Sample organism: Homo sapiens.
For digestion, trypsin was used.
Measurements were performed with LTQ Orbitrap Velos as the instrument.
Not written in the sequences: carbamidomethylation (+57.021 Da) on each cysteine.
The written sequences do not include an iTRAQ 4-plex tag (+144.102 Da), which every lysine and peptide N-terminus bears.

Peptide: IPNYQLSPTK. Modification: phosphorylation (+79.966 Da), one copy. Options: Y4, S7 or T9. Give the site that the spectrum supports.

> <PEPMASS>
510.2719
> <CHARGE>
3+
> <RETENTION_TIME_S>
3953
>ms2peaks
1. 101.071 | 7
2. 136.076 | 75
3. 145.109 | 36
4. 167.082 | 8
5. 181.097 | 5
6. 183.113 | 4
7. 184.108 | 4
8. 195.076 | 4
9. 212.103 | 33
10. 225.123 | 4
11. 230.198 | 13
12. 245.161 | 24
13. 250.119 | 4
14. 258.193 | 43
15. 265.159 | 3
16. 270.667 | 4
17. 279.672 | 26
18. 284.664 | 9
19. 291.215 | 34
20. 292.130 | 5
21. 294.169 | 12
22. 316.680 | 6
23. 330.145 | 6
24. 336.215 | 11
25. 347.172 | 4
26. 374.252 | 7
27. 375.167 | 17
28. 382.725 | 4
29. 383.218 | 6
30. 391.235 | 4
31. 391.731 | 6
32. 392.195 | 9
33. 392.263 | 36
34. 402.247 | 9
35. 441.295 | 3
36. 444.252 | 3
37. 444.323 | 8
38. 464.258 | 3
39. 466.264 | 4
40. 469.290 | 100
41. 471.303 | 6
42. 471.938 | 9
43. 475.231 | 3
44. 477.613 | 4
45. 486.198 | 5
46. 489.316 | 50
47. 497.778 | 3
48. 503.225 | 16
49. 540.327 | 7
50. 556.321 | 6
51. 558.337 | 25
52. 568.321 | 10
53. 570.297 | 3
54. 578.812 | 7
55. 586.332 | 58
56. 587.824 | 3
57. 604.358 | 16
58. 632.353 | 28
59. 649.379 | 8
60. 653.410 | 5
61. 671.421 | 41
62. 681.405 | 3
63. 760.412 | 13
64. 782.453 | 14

The modification resides on S7; written in full, IPNYQLS[Phospho]PTK. The observation of y_3++ at 245.161, y_2 at 392.263 and y_3 at 489.316 is consistent with S7 and inconsistent with T9. Checked against b_4 at 632.353 and b_5 at 760.412: S7 fits, no fit for Y4.

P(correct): 99%
Fragment annotation: 469.290 -> b_3, 136.076 -> immonium Y, 489.316 -> y_3, 258.193 -> b_1, 671.421 -> y_5-H3PO4, 145.109 -> intact tag, 392.263 -> y_2, 291.215 -> y_1, 212.103 -> internal PN, 632.353 -> b_4, 279.672 -> y_4-H3PO4++, 558.337 -> y_4-H3PO4, 245.161 -> y_3++, 375.167 -> internal PNY, 503.225 -> internal PNYQ, 604.358 -> a_4, 230.198 -> a_1, 760.412 -> b_5, 336.215 -> y_5-H3PO4++, 392.195 -> y_8+++, 101.071 -> immonium Q, 374.252 -> y_2-H2O, 471.303 -> y_3-H2O, 292.130 -> internal YQ, 477.613 -> prec-H3PO4+++, 184.108 -> internal PN-CO, 441.295 -> a_3